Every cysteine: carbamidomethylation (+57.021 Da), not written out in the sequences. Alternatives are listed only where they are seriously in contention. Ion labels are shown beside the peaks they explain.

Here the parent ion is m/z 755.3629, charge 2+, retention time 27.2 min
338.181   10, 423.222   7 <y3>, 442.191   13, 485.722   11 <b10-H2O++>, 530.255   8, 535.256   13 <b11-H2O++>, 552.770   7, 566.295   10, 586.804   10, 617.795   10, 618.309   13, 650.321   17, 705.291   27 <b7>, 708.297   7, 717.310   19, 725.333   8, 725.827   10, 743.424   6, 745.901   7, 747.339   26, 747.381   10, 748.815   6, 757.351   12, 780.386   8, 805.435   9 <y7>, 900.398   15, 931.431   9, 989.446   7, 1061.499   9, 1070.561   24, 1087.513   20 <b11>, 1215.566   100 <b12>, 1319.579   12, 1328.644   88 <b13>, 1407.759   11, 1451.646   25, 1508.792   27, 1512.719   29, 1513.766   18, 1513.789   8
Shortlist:
  AGGHMNHPVSVQLY 35%
  something unlisted 65%
Neutral mass: 1508.711 Da

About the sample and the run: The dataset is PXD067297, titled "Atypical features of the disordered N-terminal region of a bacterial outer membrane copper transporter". The sample analysed here came from Caulobacter vibrioides NA1000. Experimental condition: strain: NA1000; medium: PYE. The peptides result from digestion with trypsin. MS used: timsTOF Pro.